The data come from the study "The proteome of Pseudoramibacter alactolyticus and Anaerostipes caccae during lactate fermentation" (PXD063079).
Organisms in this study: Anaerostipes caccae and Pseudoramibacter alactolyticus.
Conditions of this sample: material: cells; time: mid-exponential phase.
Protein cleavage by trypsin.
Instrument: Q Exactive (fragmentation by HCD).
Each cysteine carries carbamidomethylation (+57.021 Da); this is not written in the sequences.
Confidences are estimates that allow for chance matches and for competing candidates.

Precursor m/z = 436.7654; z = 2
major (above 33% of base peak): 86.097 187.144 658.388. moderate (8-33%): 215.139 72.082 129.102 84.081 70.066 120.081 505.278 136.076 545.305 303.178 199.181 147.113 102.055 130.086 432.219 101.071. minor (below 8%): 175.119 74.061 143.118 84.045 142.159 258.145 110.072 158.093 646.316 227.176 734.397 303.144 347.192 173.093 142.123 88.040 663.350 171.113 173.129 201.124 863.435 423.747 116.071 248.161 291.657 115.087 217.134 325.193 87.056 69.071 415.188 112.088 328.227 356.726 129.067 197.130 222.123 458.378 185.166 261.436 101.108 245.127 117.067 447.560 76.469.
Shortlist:
1. TILIEQR [firm, 99%]
Modifications: none; Calculated mass: 871.5127 Da; Order taken from the database: T1-I2
Peak identities: 175.119 (y1) | 303.178 (y2) | 432.219 (y3) | 545.305 (y4) | 658.388 (y5) | 215.139 (b2) | 328.227 (b3) | 158.093 (y1-17) | 415.188 (y3-17) | 197.130 (b2-18) | 74.061 (a1) | 187.144 (a2) | 199.181 (int. IL-28) | 227.176 (int. IL) | 84.045 (E-18 immonium) | 86.097 (L/I immonium) | 101.071 (Q immonium) | 102.055 (E immonium) | 112.088 (R-17 immonium)